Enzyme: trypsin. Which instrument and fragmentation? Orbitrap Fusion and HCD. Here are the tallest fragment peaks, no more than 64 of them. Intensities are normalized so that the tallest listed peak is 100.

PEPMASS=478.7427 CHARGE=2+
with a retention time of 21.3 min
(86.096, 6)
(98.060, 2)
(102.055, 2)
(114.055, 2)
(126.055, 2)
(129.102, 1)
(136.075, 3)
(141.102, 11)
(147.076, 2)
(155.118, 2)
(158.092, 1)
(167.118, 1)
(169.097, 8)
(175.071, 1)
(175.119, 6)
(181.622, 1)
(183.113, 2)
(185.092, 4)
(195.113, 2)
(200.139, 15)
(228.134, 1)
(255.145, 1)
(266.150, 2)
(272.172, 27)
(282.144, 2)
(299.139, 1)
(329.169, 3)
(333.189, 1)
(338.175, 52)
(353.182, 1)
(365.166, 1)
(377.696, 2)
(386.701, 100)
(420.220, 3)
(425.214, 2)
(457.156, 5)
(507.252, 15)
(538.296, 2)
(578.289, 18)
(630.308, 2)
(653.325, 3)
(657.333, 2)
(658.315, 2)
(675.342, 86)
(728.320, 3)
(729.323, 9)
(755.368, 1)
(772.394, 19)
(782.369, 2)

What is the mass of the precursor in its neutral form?
955.471 Da = 2 × (m/z − 1.00728).

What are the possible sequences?
#1 [+42.0106]-AAPPASSSAR (prob. 0.99)

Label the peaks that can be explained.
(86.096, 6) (?)
(98.060, 2) (?)
(102.055, 2) (?)
(114.055, 2) (b(1))
(126.055, 2) (?)
(129.102, 1) (?)
(136.075, 3) (?)
(141.102, 11) (AP-CO internal)
(147.076, 2) (SS-CO internal)
(155.118, 2) (?)
(158.092, 1) (y(1)-NH3)
(167.118, 1) (PP-CO internal)
(169.097, 8) (AP internal)
(175.071, 1) (SS internal)
(175.119, 6) (y(1))
(181.622, 1) (?)
(183.113, 2) (?)
(185.092, 4) (b(2))
(195.113, 2) (PP internal)
(200.139, 15) (?)
(228.134, 1) (?)
(255.145, 1) (?)
(266.150, 2) (APP internal)
(272.172, 27) (?)
(282.144, 2) (b(3))
(299.139, 1) (?)
(329.169, 3) (y(7)-H2O++)
(333.189, 1) (y(3))
(338.175, 52) (y(7)++)
(353.182, 1) (PPAS internal)
(365.166, 1) (?)
(377.696, 2) (y(8)-H2O++)
(386.701, 100) (y(8)++)
(420.220, 3) (y(4))
(425.214, 2) (?)
(457.156, 5) (?)
(507.252, 15) (y(5))
(538.296, 2) (?)
(578.289, 18) (y(6))
(630.308, 2) (?)
(653.325, 3) (?)
(657.333, 2) (y(7)-H2O)
(658.315, 2) (y(7)-NH3)
(675.342, 86) (y(7))
(728.320, 3) (?)
(729.323, 9) (?)
(755.368, 1) (y(8)-NH3)
(772.394, 19) (y(8))
(782.369, 2) (b(9))

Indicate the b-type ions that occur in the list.
b1, b2, b3 and b9.